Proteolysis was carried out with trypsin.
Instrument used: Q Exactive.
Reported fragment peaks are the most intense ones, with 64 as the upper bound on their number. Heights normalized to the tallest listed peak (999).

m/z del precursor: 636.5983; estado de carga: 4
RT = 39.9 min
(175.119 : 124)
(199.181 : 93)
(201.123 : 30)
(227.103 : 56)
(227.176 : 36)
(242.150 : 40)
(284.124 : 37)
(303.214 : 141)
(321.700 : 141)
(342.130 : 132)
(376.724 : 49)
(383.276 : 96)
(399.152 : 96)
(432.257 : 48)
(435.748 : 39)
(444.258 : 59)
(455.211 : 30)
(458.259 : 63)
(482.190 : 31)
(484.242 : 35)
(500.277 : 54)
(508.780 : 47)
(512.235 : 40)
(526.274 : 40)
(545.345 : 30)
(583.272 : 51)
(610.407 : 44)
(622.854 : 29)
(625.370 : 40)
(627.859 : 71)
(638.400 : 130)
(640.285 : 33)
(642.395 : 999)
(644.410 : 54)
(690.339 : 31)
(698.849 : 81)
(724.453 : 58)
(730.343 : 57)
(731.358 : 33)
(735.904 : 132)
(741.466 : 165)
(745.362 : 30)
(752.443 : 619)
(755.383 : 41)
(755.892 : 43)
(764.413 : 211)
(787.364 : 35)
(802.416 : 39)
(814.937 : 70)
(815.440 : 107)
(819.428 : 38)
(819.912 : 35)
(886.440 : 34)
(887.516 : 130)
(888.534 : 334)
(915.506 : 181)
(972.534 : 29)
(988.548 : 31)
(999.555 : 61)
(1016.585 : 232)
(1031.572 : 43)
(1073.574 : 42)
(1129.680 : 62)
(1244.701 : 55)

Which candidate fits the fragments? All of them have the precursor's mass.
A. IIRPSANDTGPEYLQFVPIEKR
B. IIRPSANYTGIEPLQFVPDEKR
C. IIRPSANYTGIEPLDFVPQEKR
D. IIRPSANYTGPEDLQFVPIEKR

Answer: D
Ion types: b and y; matched: 15 for A, 15 for B, 15 for C and 24 for D.

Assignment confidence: 0.99
Ion assignments: {"y1+": 175.119, "a2+": 199.181, "int PE": 227.103, "b2+": 227.176, "int LQ": 242.150, "int GPE": 284.124, "y2+": 303.214, "y5++": 321.700, "int PED": 342.130, "b7++": 376.724, "b3+": 383.276, "int GPED": 399.152, "y3+": 432.257, "int PEDL": 455.211, "b8++": 458.259, "b9++": 508.780, "y4+": 545.345, "int PEDLQ": 583.272, "a6+": 610.407, "y10++": 622.854, "y5-NH3+": 625.370, "b6+": 638.400, "y5+": 642.395, "b13-H2O++": 698.849, "int PEDLQF": 730.343, "y12++": 735.904, "y6+": 741.466, "b7+": 752.443, "b14-H2O++": 755.383, "b14-H2O++ M+1": 755.892, "y13++": 764.413, "y14++": 814.937, "y14++ M+1": 815.440, "b15-H2O++": 819.428, "b15-NH3++": 819.912, "a8+": 887.516, "y7+": 888.534, "b8+": 915.506, "y8-NH3+": 999.555, "y8+": 1016.585, "b10+": 1073.574, "y9+": 1129.680, "y10+": 1244.701}